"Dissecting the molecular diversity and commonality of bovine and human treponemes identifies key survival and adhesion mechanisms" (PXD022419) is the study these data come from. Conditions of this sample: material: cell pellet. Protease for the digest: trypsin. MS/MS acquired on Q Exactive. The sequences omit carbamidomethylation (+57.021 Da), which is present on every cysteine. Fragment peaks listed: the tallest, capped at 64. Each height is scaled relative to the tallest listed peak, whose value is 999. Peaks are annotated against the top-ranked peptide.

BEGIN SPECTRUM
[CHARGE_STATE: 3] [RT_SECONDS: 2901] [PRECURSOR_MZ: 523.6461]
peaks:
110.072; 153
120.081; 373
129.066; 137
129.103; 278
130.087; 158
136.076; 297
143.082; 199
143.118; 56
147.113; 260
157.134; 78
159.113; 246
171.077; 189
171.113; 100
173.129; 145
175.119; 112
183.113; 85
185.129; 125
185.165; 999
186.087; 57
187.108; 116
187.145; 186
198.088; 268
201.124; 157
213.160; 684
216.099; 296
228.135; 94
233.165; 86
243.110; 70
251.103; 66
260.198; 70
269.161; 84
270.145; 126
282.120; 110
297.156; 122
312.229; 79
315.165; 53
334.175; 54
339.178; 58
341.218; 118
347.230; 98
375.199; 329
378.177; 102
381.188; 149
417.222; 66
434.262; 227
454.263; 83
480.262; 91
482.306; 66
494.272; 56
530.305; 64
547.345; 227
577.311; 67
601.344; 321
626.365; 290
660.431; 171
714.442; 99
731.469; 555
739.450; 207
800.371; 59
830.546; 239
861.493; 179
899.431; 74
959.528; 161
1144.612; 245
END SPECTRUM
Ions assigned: Imm-H (110.07), y1-H2O (129.10), y1-NH3 (130.09), Imm-Y (136.08), y1 (147.11), y3 2+ (173.13), a2 (185.17), internal-GGA (186.09), b2 (213.16), internal-IGG (228.14), internal-GGAG (243.11), internal-GSH (282.12), b3 (312.23), internal-GYI (334.18), internal-GSHV (381.19), y9 2+ (480.26), y4 (482.31), y6 (626.37), y7 (739.45), y9 (959.53), y12 (1144.61)
Plausible peptides:
1. VLVIGGAGYIGSHVVK [99%]
PTMs: none | Molecular formula: C73H121N19O19 | Theoretical neutral mass: 1567.9086 Da | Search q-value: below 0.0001 | Measured neutral mass: 1567.916 Da | Order not fixed by the main ion series: V1-L2, G5-A7, G8-Y9, G11-S12
Probably co-isolated: NTVALLSSIK, 2+, precursor 523.32. Ions: b2 (216.10), y2 (260.20), b3 (315.17), y3 (347.23), y4 (434.26), y5 (547.35), y6 (660.43), y7 (731.47)